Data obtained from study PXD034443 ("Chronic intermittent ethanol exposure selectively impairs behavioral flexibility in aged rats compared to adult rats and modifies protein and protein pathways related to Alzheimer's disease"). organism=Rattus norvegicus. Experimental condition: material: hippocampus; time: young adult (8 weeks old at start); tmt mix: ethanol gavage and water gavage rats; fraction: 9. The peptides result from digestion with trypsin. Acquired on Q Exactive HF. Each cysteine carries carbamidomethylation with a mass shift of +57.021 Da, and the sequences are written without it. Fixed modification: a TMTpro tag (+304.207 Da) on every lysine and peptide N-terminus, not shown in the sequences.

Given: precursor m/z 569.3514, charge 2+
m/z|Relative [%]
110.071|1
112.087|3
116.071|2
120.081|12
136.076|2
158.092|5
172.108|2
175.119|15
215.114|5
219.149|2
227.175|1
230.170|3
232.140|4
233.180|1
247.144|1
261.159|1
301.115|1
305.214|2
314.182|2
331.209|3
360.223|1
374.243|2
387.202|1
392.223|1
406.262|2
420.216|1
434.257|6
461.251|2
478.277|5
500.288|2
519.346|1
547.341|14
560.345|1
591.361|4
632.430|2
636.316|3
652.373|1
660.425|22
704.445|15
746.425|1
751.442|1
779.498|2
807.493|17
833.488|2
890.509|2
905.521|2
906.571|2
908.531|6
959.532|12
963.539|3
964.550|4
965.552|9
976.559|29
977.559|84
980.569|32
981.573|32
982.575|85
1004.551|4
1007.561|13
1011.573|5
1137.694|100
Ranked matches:
1) ELIFVGR 0.99
Modified residues: only the fixed ones
Molecular formula: C47[13C]7H89N11[15N]2O13
Theoretical neutral mass: 1136.6878 Da
Precursor error: +0.4 ppm
Explained intensity: 41%
Backbone bonds with an ion: 6 of 6
Protein: Centrosomal protein 170B (Cep170b, D4A1G8)
Protein's organism: Rattus norvegicus
Precursor neutral mass: 1136.688 Da
Residues the ladder does not order: none
Peak assignments:
- 175.119: y1
- 232.140: y2
- 331.209: y3
- 478.277: y4
- 591.361: y5
- 704.445: y6
- 434.257: b1
- 547.341: b2
- 660.425: b3
- 807.493: b4
- 158.092: y1-NH3
- 215.114: y2-NH3
- 314.182: y3-NH3
- 461.251: y4-NH3
- 406.262: a1
- 519.346: a2
- 632.430: a3
- 779.498: a4
- 560.345: parent-H2O²⁺
- 1137.694: parent
- 374.243: int(LIF)
- 112.087: immonium R-NH3
- 120.081: immonium F
- 305.214: whole tag